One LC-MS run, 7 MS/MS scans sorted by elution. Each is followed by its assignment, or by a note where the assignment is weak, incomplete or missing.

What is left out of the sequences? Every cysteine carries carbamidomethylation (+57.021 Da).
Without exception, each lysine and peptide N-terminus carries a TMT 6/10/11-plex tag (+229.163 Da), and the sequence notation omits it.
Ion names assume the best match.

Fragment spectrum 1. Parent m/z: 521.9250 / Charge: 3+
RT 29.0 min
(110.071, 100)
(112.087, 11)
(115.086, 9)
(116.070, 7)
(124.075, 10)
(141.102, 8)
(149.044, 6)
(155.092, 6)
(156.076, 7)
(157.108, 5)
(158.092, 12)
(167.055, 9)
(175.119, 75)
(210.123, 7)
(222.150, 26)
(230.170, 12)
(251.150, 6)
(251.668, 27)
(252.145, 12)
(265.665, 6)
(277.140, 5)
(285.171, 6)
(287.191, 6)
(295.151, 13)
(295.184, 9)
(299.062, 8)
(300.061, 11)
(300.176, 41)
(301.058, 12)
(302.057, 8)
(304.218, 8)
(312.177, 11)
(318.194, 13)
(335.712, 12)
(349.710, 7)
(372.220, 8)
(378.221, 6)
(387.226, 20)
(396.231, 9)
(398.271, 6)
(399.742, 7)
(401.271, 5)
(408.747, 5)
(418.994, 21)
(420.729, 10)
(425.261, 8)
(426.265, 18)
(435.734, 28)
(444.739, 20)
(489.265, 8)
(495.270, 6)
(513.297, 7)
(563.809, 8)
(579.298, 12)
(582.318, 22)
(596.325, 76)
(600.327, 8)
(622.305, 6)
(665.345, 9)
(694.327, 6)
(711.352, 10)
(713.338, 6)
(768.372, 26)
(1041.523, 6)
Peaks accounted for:
y1: 175.119
y2: 312.177
y3: 425.261
y5: 596.325
y6: 711.352
y7: 768.372
b1: 287.191
b2++: 222.150
b3++: 265.665
y1-H2O: 157.108
y1-NH3: 158.092
y2-NH3: 295.151
y5-NH3: 579.298
y6-NH3: 694.327
b2-NH3: 426.265
b3-NH3: 513.297
b4-H3PO4++: 300.176
b5-H3PO4++: 349.710
b6-H3PO4++: 378.221
b7-H3PO4++: 435.734
b9-H3PO4: 1041.523
p-H3PO4+++: 489.265
internal LH: 251.150
immonium H: 110.071
immonium R-NH3: 112.087
intact tag: 230.170
Matches:
1. GRSS[Phospho]VGN[Deamidated]GNLHR | fairly high, 90%

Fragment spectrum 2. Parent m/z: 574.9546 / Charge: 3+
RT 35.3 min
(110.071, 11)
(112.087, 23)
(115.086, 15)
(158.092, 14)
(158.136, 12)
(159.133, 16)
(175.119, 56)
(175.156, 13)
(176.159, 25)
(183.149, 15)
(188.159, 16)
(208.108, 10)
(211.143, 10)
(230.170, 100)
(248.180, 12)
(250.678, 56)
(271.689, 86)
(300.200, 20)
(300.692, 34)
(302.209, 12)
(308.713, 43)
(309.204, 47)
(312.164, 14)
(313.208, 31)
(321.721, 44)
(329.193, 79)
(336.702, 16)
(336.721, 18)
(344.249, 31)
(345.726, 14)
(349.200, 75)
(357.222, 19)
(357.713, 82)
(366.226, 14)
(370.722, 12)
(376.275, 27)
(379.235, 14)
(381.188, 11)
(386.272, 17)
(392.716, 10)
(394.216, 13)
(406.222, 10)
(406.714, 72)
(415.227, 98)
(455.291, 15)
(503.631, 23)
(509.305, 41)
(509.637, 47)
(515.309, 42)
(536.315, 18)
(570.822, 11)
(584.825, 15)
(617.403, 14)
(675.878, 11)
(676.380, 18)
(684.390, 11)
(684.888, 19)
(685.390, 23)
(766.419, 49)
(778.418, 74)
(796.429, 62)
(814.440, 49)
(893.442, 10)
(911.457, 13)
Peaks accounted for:
y1: 175.119
y3: 329.193
b1: 386.272
b2++: 271.689
b3++: 300.200
b4++: 357.713
b5++: 415.227
b8++: 570.822
y1-NH3: 158.092
y3-NH3: 312.164
y8-H3PO4: 796.429
y9-H3PO4: 911.457
b4-NH3++: 349.200
b5-H2O++: 406.222
b5-NH3++: 406.714
immonium R-NH3: 112.087
intact tag: 230.170
Matches:
1. RRGN[Deamidated]DPLTS[Phospho]SPGR | medium, 75%

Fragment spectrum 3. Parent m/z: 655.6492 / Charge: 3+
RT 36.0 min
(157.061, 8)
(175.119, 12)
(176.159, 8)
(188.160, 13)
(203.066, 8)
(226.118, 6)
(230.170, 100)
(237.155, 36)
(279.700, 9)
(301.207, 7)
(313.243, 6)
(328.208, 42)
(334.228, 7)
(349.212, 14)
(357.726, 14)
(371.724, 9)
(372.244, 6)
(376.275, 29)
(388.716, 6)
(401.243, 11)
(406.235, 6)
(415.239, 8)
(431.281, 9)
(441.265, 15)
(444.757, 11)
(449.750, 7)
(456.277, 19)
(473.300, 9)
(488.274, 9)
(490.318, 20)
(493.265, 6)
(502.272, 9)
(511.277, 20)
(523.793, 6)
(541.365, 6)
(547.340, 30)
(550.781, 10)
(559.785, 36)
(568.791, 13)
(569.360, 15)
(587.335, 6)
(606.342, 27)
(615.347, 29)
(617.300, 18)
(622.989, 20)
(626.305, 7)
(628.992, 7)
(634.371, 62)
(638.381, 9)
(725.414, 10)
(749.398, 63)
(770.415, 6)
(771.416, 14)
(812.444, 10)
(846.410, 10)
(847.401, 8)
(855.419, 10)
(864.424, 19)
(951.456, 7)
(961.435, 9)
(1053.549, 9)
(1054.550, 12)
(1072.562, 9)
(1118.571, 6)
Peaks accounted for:
y1: 376.275
y2: 490.318
y3: 547.340
y4: 634.371
y5: 749.398
b2: 473.300
b2++: 237.155
y6-NH3: 846.410
b2-NH3: 456.277
b3-NH3: 569.360
b4-H3PO4++: 328.208
b5-H3PO4++: 371.724
b6-H3PO4++: 415.239
b8-H3PO4++: 502.272
intact tag: 230.170
Matches:
1. SRLS[Phospho]SSSSNDSGNK isolated at M+1 | low, 50%

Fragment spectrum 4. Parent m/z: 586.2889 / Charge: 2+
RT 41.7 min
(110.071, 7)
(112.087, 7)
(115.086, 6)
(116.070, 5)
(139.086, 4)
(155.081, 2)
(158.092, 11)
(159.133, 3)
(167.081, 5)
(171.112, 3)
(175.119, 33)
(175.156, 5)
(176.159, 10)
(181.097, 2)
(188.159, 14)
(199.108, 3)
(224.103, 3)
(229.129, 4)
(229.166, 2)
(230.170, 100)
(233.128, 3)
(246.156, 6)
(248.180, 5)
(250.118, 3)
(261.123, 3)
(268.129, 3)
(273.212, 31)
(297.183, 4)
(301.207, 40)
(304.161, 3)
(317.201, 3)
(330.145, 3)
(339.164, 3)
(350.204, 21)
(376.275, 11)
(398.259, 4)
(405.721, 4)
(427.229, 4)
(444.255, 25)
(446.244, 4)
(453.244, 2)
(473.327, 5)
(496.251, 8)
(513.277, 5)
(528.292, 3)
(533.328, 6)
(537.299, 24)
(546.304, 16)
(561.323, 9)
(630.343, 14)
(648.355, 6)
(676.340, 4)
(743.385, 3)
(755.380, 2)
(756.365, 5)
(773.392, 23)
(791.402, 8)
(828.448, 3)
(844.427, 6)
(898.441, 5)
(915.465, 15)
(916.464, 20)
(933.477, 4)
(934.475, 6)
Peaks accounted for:
y1: 175.119
y2: 246.156
y4: 444.255
b1: 301.207
b2: 398.259
b3: 561.323
y1-NH3: 158.092
y2-NH3: 229.129
y4-NH3: 427.229
y5-H3PO4: 513.277
y6-H3PO4: 676.340
y7-H3PO4: 773.392
b4-H3PO4: 630.343
b6-H3PO4: 828.448
a1: 273.212
a3: 533.328
p-H3PO4++: 537.299
immonium R-NH3: 112.087
intact tag: 230.170
Matches:
1. APYS[Phospho]PTAR | high, 99%

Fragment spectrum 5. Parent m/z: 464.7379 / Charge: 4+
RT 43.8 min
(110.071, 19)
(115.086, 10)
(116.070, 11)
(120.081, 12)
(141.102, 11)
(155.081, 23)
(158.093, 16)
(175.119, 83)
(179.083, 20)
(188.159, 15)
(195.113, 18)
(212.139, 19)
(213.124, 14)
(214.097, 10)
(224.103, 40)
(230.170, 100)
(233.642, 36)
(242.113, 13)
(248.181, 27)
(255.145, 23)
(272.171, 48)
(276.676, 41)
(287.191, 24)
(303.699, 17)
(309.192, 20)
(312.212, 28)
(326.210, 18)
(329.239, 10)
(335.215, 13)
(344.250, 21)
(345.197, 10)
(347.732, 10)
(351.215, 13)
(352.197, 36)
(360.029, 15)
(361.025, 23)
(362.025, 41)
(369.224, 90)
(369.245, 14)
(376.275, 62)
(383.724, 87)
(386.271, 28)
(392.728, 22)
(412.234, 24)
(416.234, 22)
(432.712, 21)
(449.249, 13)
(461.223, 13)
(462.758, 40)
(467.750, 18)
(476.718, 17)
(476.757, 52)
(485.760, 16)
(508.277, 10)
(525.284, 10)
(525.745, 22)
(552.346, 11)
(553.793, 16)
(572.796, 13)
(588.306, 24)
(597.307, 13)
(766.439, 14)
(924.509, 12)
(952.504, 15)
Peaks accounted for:
y1: 175.119
y2: 272.171
y3: 369.224
y4++: 233.642
b1: 386.271
b5++: 432.712
b6++: 461.223
b7++: 525.745
y1-NH3: 158.093
y2-NH3: 255.145
y3-H2O: 351.215
y3-NH3: 352.197
y4-NH3: 449.249
b3-H3PO4: 552.346
b3-H3PO4++: 276.676
b4-H3PO4++: 326.210
b5-H3PO4: 766.439
b5-H3PO4++: 383.724
b6-H3PO4++: 412.234
b7-H3PO4: 952.504
b7-H3PO4++: 476.757
b8-H3PO4++: 525.284
b9-H3PO4++: 553.793
b10-H3PO4++: 597.307
internal PG: 155.081
internal PP: 195.113
internal PGS-H2O: 224.103
internal PGS: 242.113
intact tag: 230.170
Matches:
1. RPS[Phospho]VN[Deamidated]GEPGSVPPPR | fairly high, 90%

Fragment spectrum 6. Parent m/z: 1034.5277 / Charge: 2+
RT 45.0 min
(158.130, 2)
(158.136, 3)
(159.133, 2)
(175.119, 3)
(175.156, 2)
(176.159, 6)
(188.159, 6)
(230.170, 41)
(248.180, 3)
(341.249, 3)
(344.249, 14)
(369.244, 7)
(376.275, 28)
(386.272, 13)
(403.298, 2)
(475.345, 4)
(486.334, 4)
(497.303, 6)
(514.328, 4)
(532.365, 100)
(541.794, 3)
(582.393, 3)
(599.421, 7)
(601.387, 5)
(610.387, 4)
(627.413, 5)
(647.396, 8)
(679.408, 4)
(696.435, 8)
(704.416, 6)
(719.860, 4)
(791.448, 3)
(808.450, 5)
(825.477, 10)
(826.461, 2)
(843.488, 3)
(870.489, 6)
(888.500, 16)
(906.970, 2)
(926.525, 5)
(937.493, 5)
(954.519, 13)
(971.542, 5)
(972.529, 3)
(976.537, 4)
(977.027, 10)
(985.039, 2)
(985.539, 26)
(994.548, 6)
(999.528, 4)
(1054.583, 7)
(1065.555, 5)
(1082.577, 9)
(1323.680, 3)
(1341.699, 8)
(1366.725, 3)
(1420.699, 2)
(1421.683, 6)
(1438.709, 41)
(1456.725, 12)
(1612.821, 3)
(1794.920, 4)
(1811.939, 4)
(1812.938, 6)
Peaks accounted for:
y1: 376.275
y2: 475.345
y3: 532.365
y4: 647.396
y5: 704.416
b1: 386.272
b2: 514.328
b3: 627.413
b5: 843.488
b6: 972.529
y7-H3PO4: 870.489
b2-NH3: 497.303
b3-NH3: 610.387
b4-H2O: 696.435
b5-H2O: 825.477
b5-NH3: 826.461
b6-H2O: 954.519
b7-H2O: 1082.577
b7-H2O++: 541.794
b10-H3PO4: 1323.680
b11-H3PO4: 1438.709
b11-H3PO4++: 719.860
a2: 486.334
a3: 599.421
p-H3PO4++: 985.539
intact tag: 230.170
Matches:
1. RQLSEEQPS[Phospho]GN[Deamidated]GVK | fairly high, 90%

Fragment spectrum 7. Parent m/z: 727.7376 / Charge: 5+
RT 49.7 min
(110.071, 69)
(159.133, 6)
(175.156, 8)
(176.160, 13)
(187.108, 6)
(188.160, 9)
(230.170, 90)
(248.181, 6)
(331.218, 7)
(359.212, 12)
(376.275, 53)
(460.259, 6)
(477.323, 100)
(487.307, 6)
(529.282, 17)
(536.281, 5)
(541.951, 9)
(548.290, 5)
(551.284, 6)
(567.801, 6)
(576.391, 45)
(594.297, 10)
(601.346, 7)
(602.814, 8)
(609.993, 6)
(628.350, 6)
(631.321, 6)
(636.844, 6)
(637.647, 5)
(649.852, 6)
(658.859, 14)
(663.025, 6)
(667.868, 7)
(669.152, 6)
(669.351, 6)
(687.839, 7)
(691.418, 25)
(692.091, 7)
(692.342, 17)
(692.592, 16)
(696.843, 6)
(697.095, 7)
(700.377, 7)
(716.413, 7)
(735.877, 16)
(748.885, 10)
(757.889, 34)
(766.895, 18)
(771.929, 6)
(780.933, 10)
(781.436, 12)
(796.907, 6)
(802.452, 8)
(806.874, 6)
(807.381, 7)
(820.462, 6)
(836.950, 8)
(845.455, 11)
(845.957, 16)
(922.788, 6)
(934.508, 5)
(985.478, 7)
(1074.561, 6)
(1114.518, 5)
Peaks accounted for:
y1: 376.275
y2: 477.323
y3: 576.391
y4: 691.418
y5: 820.462
y6: 934.508
b1: 359.212
b2: 460.259
y5-H2O: 802.452
y8-H3PO4: 1074.561
y9-H3PO4++: 716.413
y10-H3PO4++: 780.933
y11-H3PO4++: 845.455
b3-H3PO4: 529.282
b4-H3PO4: 628.350
b7-H3PO4++: 601.346
b8-H3PO4++: 658.859
b10-H3PO4++: 806.874
a1: 331.218
internal VS: 187.108
internal KE: 487.307
immonium H: 110.071
intact tag: 230.170
y10-H3PO4++ M+1: 781.436
b10-H3PO4++ M+1: 807.381
y11-H3PO4++ M+1: 845.957
Matches:
1. ETS[Phospho]VSKEDT[Phospho]DHEEKAS[Phospho]NEDVTK | medium, 70%
2. ETSVS[Phospho]KEDT[Phospho]DHEEKAS[Phospho]NEDVTK | very low, 20%

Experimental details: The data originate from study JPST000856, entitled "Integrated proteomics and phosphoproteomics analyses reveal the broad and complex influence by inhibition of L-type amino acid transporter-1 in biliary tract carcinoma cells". In terms of species, the sample is from Homo sapiens. Four biliary tract cancer cell lines were treated with the LAT1-specific inhibitor JPH203 to examine changes in protein expression and phosphorylation signalling. Treated and control samples of each cell line were labelled with tandem mass tags and analysed as whole proteome and as IMAC-enriched phosphoproteome, each labelled set split into several fractions. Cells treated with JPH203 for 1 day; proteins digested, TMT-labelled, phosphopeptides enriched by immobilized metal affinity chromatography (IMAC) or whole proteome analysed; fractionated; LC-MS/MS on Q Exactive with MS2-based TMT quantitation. Experimental condition: strain: KKU-213; material: biliary tract cancer cells; extract: IMAC phosphopeptide enrichment. Digest: trypsin. The instrument used was Q Exactive.